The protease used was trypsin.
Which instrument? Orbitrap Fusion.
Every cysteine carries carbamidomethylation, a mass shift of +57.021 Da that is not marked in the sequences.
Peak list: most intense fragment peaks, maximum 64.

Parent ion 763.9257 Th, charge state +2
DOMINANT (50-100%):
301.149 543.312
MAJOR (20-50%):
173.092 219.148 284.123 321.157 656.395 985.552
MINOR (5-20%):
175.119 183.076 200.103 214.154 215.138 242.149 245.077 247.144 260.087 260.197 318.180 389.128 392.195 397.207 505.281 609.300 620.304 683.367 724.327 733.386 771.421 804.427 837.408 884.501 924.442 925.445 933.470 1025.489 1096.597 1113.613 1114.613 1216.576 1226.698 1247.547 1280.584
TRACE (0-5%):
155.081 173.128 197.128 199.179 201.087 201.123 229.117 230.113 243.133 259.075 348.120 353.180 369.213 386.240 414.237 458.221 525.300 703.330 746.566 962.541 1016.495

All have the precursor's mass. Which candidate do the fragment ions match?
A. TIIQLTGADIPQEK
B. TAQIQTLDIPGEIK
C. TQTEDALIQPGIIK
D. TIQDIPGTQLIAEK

B fits best.

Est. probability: 99%
Fragment matches: 155.081 b2-H2O | 173.092 b2 | 197.128 int(TL-H2O) | 200.103 int(AQ) | 201.123 int(LD-CO) | 214.154 int(QI-CO) | 215.138 int(TL) | 229.117 int(LD) | 230.113 int(QT) | 242.149 int(QI) | 243.133 int(EI) | 260.197 y2 | 284.123 b3-NH3 | 301.149 b3 | 386.240 a4 | 397.207 b4-NH3 | 414.237 b4 | 458.221 int(QTLD) | 525.300 y5-H2O | 543.312 y5 | 656.395 y6 | 771.421 y7 | 884.501 y8 | 985.552 y9 | 1096.597 y10-NH3 | 1113.613 y10 | 1114.613 y10 iso1 | 1226.698 y11